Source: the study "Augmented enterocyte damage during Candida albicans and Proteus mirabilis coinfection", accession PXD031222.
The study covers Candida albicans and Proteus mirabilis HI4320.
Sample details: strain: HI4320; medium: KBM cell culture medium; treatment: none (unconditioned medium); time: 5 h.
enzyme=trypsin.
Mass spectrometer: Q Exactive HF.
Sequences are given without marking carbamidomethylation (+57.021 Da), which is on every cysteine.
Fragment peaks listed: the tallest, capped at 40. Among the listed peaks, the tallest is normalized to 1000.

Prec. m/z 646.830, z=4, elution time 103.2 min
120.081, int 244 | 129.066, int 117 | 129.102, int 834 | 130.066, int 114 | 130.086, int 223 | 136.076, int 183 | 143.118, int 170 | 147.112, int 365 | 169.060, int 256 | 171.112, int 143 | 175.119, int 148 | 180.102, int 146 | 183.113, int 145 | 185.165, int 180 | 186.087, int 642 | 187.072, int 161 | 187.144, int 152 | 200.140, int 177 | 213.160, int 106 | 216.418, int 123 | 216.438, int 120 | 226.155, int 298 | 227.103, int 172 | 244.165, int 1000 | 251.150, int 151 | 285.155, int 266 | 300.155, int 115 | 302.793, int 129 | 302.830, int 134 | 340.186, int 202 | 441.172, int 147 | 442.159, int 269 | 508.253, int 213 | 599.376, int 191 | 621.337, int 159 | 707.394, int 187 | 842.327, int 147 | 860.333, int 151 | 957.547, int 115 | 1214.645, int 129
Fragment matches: 147.112 (y1 +K); 244.165 (y2 +P); 957.547 (y8); 1214.645 (y11 +ADA); 860.333 (b9); 129.102 (y1-H2O); 130.086 (y1-NH3); 226.155 (y2-H2O); 441.172 (b4-H2O); 442.159 (b4-NH3); 842.327 (b9-H2O); 285.155 (internal GQV); 300.155 (internal IAD); 136.076 (Imm-Y)
Top candidate: QTNDAGESGLGQVIADAHLYTAKPK
Conf.: 60%
Competing matches: none